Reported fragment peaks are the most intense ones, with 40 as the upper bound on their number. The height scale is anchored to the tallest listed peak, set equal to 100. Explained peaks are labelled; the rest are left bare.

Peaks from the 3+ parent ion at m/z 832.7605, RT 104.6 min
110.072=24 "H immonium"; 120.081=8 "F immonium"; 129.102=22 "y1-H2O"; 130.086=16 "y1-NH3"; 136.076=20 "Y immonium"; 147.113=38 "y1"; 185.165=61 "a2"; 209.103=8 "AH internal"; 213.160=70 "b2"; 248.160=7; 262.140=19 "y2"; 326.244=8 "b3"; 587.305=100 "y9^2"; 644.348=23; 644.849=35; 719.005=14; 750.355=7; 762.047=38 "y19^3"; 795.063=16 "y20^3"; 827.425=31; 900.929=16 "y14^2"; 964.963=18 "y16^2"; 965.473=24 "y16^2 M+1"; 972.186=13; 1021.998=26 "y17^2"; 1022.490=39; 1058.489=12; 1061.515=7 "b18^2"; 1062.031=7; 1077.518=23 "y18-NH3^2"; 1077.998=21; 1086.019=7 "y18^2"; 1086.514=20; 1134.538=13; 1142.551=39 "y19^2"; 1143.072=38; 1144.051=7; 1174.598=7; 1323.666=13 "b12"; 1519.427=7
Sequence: IVLQNGAHEVFN[Deamidated]HREVNYIDK (90%)
Modifications: deamidation on N12 | Elemental formula: C111H170N32O34 | Monoisotopic mass: 2495.2557 Da | Backbone bonds with an ion: 10 of 20 | Species: Homo sapiens | Precursor neutral mass: 2495.260 Da

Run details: Taxon: Homo sapiens. Sample details: method: Q Exactive, LC-MS/MS. The digest was prepared with trypsin. Method used for fragmentation: HCD.